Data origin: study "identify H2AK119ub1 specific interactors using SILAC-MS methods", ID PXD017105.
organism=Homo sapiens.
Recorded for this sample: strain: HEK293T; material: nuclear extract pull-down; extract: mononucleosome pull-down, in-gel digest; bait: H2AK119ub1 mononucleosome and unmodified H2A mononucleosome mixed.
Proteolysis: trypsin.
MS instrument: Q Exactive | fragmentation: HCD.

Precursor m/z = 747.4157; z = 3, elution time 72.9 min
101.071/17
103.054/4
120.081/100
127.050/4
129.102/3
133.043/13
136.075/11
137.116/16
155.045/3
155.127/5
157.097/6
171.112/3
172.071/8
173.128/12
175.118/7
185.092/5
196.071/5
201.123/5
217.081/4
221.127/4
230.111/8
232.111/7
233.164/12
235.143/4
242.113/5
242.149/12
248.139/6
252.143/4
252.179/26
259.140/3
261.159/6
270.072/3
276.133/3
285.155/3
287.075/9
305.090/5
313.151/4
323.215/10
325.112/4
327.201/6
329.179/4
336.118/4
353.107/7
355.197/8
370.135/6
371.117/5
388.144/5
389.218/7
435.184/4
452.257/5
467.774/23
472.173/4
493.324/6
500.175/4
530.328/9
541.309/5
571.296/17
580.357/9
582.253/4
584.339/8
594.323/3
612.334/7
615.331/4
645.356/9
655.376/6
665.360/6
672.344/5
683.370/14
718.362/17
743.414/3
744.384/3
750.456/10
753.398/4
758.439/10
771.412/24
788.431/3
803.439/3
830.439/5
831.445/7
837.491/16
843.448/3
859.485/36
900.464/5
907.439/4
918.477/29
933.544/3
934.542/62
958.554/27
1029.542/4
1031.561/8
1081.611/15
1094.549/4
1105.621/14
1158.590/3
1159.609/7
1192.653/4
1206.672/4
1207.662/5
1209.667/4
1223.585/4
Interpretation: SIK[Label:13C(6)15N(2)]DYGVFIQFPSGLSGLAPK[Label:13C(6)15N(2)], probability 99%
Bonds covered: 15 of 20 | Protein: Protein RRP5 homolog (PDCD11, Q14690) | Precursor neutral mass: 2239.225 Da | Stretches of unproven order: S1-I2, K3-D4, Y5-G6, G14-L15, G17-L18
Annotation: 101.071 immonium Q, 120.081 immonium F, 129.102 internal GV-CO, 136.075 immonium Y, 137.116 y1-H2O+, 155.127 y1+, 157.097 internal GV, 171.112 internal GL, 173.128 a2+, 185.092 internal PS, 201.123 b2+, 233.164 internal FI-CO, 242.113 internal PSG, 242.149 internal IQ, 248.139 internal QF-CO, 252.143 internal K[Label:13C(6)15N(2)]D, 252.179 y2+, 261.159 internal FI, 276.133 internal QF, 323.215 y3+, 329.179 internal SGLA, 336.118 internal DYG, 355.197 internal PSGL, 389.218 internal FIQ, 435.184 internal DYGV, 452.257 b4+, 467.774 y10++, 493.324 y5+, 541.309 y11++, 580.357 y6+, 672.344 b6+, 743.414 a7+, 750.456 y8+, 753.398 b7-H2O+, 771.412 b7+, 837.491 y9+, 900.464 b8-H2O+, 918.477 b8+, 934.542 y10+, 1031.561 b9+, 1081.611 y11+, 1159.609 b10+, 1192.653 y12-NH3+, 1209.667 y12+